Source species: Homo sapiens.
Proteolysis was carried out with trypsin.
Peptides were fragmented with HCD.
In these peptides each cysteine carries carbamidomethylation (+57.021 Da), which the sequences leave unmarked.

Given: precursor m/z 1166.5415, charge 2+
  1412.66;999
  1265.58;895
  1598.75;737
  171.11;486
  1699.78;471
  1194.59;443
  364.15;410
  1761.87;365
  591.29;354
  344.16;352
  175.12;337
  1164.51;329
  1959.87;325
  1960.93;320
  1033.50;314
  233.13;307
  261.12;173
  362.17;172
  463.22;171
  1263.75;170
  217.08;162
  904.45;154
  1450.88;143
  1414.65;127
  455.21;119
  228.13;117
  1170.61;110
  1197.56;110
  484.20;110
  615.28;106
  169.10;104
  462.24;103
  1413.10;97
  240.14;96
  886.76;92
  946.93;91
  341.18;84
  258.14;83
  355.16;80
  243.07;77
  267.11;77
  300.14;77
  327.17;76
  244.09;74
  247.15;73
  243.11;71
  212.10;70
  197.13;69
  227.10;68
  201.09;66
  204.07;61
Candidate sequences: {"VASNPYTWFTMEALEETWR with an M+1 precursor": "85%"}
Backbone bonds with an ion: 12 of 18; Source protein: Spectrin alpha chain, non-erythrocytic 1 (SPTAN1, Q13813); Neutral mass: 2331.068 Da (M+1 peak)
Labelled peaks: b2 171.11, y1 175.12, internal-EA 201.09, internal-NP 212.10, internal-PY-28 233.13, b3-18 240.14, b3 258.14, internal-PY 261.12, internal-PYT-18 344.16, b4-17 355.16, internal-PYT 362.17, y3 462.24, y4 591.29, b6-17 615.28, y7 904.45, y8 1033.50, y10 1265.58, y11 1412.66, y12 1598.75, y13 1699.78, y15 1959.87